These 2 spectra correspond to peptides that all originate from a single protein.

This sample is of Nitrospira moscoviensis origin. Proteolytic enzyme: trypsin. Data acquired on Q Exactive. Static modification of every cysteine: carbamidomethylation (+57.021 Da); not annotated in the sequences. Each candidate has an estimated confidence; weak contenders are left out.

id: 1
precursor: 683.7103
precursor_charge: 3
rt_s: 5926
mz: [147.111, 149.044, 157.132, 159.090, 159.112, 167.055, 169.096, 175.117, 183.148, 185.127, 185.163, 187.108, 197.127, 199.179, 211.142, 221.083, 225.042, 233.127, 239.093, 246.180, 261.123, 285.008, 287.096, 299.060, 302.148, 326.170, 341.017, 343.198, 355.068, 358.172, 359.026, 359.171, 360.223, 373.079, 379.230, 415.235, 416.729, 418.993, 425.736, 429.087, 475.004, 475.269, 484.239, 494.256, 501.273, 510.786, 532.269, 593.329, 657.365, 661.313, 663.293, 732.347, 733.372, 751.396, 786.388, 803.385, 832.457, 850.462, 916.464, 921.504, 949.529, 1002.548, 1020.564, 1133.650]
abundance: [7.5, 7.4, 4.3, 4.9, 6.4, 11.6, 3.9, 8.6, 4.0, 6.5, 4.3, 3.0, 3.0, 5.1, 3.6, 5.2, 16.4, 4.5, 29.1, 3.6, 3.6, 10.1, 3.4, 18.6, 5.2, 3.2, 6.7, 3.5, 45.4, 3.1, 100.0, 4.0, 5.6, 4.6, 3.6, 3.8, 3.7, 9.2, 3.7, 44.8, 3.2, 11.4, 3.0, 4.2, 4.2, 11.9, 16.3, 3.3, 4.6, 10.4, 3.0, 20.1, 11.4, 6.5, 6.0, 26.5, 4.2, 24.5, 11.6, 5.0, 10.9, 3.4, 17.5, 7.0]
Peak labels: 147.111 is y1, 246.180 is y2, 360.223 is y3, 532.269 is y5, 661.313 is y6, 732.347 is y7, 803.385 is y8, 916.464 is y9, 197.127 is b2, 593.329 is b6, 751.396 is b8, 850.462 is b9, 949.529 is b10, 1020.564 is b11, 1133.650 is b12, 343.198 is y3-NH3, 832.457 is b9-H2O, 1002.548 is b11-H2O, 287.096 is GDN internal, 326.170 is PID internal, 379.230 is PAPI internal, 484.239 is PIDGT internal, 494.256 is PAPID internal
Candidates:
1. VPAPIDGTVVAILAAEGDNVK [confident]

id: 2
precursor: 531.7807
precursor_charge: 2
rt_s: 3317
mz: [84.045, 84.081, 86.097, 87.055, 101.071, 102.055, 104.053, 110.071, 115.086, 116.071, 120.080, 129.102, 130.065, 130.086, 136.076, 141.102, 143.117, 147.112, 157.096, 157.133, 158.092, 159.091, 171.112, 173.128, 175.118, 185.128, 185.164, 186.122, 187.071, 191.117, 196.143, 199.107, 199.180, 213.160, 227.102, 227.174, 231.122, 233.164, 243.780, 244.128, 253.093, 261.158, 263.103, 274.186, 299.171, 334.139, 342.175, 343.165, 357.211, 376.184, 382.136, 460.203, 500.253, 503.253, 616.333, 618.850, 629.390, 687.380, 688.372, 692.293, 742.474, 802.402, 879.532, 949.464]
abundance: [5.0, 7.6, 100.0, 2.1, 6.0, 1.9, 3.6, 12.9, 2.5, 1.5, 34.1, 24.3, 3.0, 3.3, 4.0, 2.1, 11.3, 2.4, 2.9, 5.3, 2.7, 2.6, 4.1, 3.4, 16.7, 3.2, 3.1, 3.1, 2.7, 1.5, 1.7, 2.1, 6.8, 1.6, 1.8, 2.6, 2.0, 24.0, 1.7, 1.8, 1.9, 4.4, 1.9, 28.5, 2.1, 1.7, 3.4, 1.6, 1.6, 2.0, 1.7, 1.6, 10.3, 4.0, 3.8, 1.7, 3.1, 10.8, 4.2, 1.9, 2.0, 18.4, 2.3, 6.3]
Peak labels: 175.118 is y1, 274.186 is y2, 503.253 is y4, 616.333 is y5, 687.380 is y6, 802.402 is y7, 949.464 is y8, 261.158 is b2, 376.184 is b3, 158.092 is y1-NH3, 233.164 is a2, 157.133 is AL-CO internal, 185.128 is AL internal, 187.071 is DA internal, 263.103 is FD internal, 299.171 is ALN internal, 334.139 is FDA internal, 86.097 is imm. L/I, 87.055 is imm. N, 120.080 is imm. F
Candidates:
1. IFDALNDVR [confident]

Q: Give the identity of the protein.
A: Pyruvate carboxylase subunit B (pycB, A0A0K2G978).

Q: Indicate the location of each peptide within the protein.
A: IFDALNDVR (156-164), VPAPIDGTVVAILAAEGDNVK (622-642).

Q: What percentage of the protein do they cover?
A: 30/651 residues (5%).